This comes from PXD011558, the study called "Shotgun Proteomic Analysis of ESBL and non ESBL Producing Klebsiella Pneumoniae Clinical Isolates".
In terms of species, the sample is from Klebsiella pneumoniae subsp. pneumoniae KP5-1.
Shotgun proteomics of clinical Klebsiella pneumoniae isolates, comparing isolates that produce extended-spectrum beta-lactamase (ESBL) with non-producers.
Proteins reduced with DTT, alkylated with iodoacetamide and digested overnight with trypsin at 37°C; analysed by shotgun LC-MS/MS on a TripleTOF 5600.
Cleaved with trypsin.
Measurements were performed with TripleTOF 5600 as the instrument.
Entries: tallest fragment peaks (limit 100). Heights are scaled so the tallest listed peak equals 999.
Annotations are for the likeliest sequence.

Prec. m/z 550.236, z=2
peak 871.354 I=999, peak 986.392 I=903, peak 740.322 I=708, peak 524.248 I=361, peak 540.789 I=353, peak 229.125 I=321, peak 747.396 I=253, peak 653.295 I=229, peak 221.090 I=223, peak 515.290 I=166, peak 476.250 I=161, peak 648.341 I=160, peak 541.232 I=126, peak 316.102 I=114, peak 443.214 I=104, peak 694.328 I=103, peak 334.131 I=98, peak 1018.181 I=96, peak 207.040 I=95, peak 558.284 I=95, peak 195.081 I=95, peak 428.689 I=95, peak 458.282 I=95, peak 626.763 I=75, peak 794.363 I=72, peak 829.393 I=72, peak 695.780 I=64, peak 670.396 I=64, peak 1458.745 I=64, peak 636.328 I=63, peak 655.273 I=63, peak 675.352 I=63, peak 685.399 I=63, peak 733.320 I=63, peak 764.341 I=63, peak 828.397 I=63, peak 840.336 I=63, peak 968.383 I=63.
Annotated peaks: 524.248 y4 | 653.295 y5 +E | 740.322 y6 +S | 871.354 y7 +M | 986.392 y8 +D | 229.125 b2 +ID | 968.383 y8-H2O | 541.232 parent-H2O 2+ | 221.090 int. YG
Candidate sequences: {"IDMSEYGER": "99%"}
Modified residues: none
Theoretical neutral mass: 1098.4652 Da
Matched intensity: 57%
Bond coverage: 5 of 8
Residues the ladder does not order: Y6-R9